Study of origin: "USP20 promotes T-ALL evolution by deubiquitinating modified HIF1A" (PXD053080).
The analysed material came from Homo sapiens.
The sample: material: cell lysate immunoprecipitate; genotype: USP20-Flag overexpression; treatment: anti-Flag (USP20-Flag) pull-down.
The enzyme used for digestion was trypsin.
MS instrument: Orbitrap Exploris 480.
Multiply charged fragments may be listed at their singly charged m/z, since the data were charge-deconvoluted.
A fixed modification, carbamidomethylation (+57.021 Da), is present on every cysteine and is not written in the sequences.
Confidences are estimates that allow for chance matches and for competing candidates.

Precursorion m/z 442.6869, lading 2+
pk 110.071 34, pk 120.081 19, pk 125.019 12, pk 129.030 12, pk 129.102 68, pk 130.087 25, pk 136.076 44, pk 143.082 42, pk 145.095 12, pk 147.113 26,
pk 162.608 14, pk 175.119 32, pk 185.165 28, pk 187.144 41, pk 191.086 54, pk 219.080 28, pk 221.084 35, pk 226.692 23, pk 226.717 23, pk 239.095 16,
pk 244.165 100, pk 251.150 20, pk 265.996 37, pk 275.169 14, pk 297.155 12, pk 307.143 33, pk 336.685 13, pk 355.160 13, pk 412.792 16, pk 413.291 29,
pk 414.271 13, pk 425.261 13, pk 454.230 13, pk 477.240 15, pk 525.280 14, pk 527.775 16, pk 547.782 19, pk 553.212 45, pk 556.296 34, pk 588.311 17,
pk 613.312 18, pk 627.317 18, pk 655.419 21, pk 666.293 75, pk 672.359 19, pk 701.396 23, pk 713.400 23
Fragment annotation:
129.102: y1-H2O
130.087: y1-NH3
147.113: y1
191.086: a2
219.080: b2
307.143: y2
553.212: y4
666.293: y5
Potential peptides:
- SMIMDCK [high]
Chemical formula: C34H61N9O12S3
Share of listed intensity explained: 28%
Backbone bonds with an ion: 4 of 6
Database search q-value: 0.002
Protein: Protein RCC2 (RCC2, Q9P258)
Protein positions: 266-272
Protein's organism: Homo sapiens
Termini: one end was not made by the enzyme
Order taken from the database: S1-M2, M4-D5